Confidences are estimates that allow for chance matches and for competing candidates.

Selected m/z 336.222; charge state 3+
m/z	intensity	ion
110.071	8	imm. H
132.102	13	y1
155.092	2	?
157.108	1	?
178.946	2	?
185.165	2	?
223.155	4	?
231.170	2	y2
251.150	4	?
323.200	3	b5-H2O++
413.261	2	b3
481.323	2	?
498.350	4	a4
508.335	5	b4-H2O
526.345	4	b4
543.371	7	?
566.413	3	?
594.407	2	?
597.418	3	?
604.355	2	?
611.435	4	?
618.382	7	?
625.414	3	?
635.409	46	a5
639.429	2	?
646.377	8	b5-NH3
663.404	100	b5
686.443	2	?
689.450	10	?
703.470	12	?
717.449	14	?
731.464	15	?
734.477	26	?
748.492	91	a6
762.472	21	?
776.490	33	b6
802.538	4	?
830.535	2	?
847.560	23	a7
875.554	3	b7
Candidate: RQKLHIVL - 0.98
Elemental formula: C46H83N15O10
Explained intensity: 69%
Bonds covered: 5 of 7
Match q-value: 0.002
Source protein: Dynein axonemal heavy chain 6 (DNAH6, Q9C0G6)
Location: 2569-2576
Order not fixed by the main ion series: R1-K3

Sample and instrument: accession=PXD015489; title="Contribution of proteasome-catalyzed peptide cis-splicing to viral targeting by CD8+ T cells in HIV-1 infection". The sample derives from Homo sapiens. The study asks whether proteasome-catalyzed peptide cis-splicing generates HLA class I-bound HIV-1 epitopes on infected cells. HLA-I peptides were immunoprecipitated from HIV-1-infected and uninfected human cell lines (C8166 T cells and CD4.221 single HLA allele transfectants) and sequenced de novo by LC-MS/MS to find spliced viral peptides. The sample: strain: C8166; material: T cell line cells; treatment: uninfected; extract: HLA class I-bound peptides (W6/32 immunoprecipitation). Note that the peptides were measured with no protease digestion. The instrument used was Orbitrap Fusion Lumos.